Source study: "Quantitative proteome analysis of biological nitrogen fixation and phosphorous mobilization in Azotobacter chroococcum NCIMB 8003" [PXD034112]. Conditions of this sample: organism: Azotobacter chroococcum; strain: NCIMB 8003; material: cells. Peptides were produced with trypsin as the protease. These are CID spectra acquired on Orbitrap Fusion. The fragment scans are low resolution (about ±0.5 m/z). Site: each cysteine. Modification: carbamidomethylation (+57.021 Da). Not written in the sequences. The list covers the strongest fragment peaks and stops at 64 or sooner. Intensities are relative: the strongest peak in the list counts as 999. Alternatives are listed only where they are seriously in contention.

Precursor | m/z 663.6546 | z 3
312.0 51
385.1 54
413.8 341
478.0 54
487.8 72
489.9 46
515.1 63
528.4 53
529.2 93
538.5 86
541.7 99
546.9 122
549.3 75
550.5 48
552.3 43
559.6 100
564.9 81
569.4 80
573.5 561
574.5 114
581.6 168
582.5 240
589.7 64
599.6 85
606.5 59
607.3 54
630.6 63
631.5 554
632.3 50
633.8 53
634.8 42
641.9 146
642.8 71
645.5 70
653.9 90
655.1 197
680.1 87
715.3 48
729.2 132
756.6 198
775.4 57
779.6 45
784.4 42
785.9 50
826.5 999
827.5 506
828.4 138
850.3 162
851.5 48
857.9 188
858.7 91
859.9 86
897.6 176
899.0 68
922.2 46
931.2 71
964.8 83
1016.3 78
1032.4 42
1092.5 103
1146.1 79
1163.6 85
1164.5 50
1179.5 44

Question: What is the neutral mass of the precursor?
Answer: 1987.942 Da, found by subtracting 1.00728 from the m/z and multiplying the difference by 3.

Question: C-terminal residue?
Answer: Lysine (K)

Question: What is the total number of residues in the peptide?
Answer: A total of 17 residues.

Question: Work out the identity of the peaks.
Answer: 826.5 = y7, 413.8 = y7++, 897.6 = y8 +A, 756.6 = y13++, 931.2 = y16++ +SM[+15.9949]D, 850.3 = b7, 1092.5 = b9 +NK, 546.9 = b9++, 1163.6 = b10 +A, 582.5 = b10++, 857.9 = b15++, 573.5 = b10-H2O++, 729.2 = y6 or b13++, 827.5 = y7 iso1, 851.5 = b7 iso1, 1164.5 = b10 iso1

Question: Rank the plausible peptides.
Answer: KSM[+15.9949]DNEENKAPPVEEQK
Certainty: secure
Other contenders: nothing close

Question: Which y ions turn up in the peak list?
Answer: y7, y8, y13 and y16.

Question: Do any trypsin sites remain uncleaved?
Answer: Uncut after K1 and K9; total 2.

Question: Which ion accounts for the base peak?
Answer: Peak m/z 826.5 -> y7: the last 7 residues (PPVEEQK), charge 1+.

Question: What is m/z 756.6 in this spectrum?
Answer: m/z 756.6 corresponds to y13++, i.e. the last 13 residues (NEENKAPPVEEQK), charge 2+.